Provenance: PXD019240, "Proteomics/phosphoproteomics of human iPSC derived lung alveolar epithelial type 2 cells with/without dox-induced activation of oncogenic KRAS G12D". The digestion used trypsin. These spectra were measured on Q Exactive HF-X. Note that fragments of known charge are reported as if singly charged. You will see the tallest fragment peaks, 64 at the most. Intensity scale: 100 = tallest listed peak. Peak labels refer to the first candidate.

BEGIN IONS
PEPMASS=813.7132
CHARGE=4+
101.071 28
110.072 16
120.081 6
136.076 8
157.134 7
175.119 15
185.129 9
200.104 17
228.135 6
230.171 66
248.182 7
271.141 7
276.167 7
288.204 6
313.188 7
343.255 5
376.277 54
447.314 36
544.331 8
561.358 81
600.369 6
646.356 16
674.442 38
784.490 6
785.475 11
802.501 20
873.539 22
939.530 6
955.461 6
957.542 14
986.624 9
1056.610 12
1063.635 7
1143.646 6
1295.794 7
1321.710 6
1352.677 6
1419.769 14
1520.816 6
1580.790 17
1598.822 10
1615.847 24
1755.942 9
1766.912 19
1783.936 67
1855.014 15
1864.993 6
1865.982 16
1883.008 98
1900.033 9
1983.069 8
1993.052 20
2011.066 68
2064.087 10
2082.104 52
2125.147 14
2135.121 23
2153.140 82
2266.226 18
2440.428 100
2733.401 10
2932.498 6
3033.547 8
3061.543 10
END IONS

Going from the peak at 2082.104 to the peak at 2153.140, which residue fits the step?
Here the gap is 71.036, a match for alanine (A) with its residue mass of 71.037.

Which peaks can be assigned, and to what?
376.277 → y1 +K[TMT6plex]
447.314 → y2 +A
561.358 → y3 +N
674.442 → y4 +L
802.501 → y5 +Q
873.539 → y6 +A
986.624 → y7 +L
646.356 → b3 +QC[Carbamidomethyl]K[TMT6plex]
957.542 → b6 +PTI
1056.610 → b7 +V
1143.646 → b8 +S
1615.847 → b12
1783.936 → b14 +PA
1883.008 → b15 +V
2011.066 → b16 +Q
2082.104 → b17 +A
2153.140 → b18 +A
2266.226 → b19 +I
544.331 → y3-NH3
785.475 → y5-NH3
939.530 → b6-H2O
1598.822 → b12-NH3
1766.912 → b14-NH3
1864.993 → b15-H2O
1865.982 → b15-NH3
1993.052 → b16-H2O
2064.087 → b17-H2O
2135.121 → b18-H2O
101.071 → a1
1755.942 → a14
1855.014 → a15
1983.069 → a16
2125.147 → a18
157.134 → int(AI-CO)
185.129 → int(AI)
200.104 → int(QA)
228.135 → int(VQ)
271.141 → int(QAA)
313.188 → int(LAQ)
230.171 → intact tag

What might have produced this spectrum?
QC[Carbamidomethyl]K[TMT6plex]PTIVSNSRDPAVQAAILAQLNAK[TMT6plex] - almost certain, 99%

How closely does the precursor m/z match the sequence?
We calculate m/z 813.7129, so the error is +0.3 ppm.

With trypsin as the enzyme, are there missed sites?
Yes, 1: after R11.

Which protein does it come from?
RNA polymerase-associated protein RTF1 homolog (RTF1, Q92541), residues 598 to 623.

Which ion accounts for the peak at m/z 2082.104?
That's b17 at m/z 2082.104, in other words the first 17 residues (QCKPTIVSNSRDPAVQA), charge 1+.